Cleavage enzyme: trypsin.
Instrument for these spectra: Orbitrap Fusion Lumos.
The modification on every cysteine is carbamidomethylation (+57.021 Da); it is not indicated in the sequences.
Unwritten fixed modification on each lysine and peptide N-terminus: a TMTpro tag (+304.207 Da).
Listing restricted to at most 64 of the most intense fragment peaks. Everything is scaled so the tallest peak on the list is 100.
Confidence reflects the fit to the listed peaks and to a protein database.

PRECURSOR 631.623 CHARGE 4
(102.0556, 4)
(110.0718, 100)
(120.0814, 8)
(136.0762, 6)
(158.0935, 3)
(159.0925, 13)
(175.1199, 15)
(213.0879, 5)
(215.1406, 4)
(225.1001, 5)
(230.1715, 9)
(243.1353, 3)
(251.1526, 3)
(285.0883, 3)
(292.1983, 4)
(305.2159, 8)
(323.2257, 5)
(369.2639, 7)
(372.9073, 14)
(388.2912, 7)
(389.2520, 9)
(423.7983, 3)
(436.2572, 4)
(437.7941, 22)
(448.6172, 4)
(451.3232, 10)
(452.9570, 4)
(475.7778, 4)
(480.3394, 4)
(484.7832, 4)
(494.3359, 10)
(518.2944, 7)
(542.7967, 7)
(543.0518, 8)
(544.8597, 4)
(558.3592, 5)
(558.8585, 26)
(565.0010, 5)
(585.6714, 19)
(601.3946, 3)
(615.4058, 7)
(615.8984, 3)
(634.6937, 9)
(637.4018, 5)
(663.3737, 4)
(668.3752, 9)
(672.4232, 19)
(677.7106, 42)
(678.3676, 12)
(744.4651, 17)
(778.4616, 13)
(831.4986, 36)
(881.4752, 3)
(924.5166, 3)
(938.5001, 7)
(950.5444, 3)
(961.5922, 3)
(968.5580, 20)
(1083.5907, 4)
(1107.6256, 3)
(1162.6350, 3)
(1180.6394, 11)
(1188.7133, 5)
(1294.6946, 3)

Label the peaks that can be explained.
y1 (175.1199); y3 (389.2520); y4 (518.2944); y6 (744.4651); y7 (831.4986); y8 (968.5580); y8++ (484.7832); y9 (1083.5907); y10 (1180.6394); b1++ (369.2639); b2++ (437.7941); b2+++ (292.1983); b3++ (494.3359); b4++ (558.8585); b4+++ (372.9073); b5++ (615.4058); b6++ (672.4232); b6+++ (448.6172); b8++ (778.4616); b9+++ (565.0010); y1-NH3 (158.0935); y8-H2O (950.5444); y8-H2O++ (475.7778); y10-H2O (1162.6350); PD internal (213.0879); TL internal (215.1406); HS internal (225.1001); LE internal (243.1353); HL internal (251.1526); immonium E (102.0556); immonium H (110.0718); tag ion (305.2159)

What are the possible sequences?
- KHLEINPDHSIIETLR (99%)

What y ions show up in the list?
y1, y3, y4, y6, y7, y8, y9 and y10.